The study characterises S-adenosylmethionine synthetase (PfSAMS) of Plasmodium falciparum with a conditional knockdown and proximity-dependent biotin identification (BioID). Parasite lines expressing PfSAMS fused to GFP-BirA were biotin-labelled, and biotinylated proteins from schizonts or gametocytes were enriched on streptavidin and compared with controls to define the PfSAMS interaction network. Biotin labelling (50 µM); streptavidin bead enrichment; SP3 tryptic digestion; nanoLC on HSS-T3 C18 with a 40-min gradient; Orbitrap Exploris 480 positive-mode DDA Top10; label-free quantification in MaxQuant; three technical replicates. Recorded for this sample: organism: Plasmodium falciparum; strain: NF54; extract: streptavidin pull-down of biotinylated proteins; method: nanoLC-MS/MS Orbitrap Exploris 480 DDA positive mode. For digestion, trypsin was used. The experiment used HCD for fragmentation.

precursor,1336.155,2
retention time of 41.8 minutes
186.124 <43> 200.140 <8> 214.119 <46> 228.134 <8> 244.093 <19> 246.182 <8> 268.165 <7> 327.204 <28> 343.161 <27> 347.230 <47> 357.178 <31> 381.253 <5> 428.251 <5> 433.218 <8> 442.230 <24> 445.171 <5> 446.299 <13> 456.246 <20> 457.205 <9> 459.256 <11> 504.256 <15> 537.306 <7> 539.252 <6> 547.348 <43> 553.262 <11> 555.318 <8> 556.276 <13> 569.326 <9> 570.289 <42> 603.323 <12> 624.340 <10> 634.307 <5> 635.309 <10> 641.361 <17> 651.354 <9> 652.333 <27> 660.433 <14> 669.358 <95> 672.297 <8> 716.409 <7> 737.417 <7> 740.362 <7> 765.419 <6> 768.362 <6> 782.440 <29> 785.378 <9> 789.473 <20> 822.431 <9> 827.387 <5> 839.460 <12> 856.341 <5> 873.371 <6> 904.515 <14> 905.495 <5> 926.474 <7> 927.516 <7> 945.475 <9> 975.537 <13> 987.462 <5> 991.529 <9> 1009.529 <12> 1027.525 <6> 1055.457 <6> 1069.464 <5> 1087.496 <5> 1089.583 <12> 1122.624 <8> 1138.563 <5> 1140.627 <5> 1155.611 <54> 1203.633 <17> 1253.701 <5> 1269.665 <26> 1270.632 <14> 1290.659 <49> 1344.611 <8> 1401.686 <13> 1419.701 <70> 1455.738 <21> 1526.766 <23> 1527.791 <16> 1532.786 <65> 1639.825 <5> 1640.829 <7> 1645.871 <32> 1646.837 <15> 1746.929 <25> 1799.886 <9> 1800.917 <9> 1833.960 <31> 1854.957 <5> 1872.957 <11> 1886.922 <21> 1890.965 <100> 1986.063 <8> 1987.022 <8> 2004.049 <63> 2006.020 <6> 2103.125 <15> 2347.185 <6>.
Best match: NIDTNNISC(cam)LAWNPINDIVASGNR
Est. probability: 99%
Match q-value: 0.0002
Observed mass: 2670.295 Da
Assignments: [(1155.611, "y11"), (343.161, "b3"), (1269.665, "y12"), (1526.766, "y14"), (1455.738, "y13"), (1886.922, "y17"), (504.256, "y5"), (1270.632, "y23-NH3++"), (603.323, "y6"), (1799.886, "y16"), (785.378, "b7"), (945.475, "y9"), (228.134, "b2"), (672.297, "b6"), (200.140, "a2"), (433.218, "y4"), (716.409, "y7"), (768.362, "b7-NH3")]
Looks chimeric with: NVIDQVIGSTLIESNNADEITVTVK, charge 2, m/z 1336.71; its peaks: b2 214.119, y2 246.182, b3 327.204, y3 347.230, b4 442.230, y4 446.299, y5 547.348, b5 570.289, y6 660.433, b6 669.358, b7 782.440, y7 789.473, b8 839.460, y9 975.537, y10 1089.583, b11 1140.627, y12 1290.659, y13 1419.701, y14 1532.786, y15 1645.871, y18 1890.965, y19 2004.049, y20 2103.125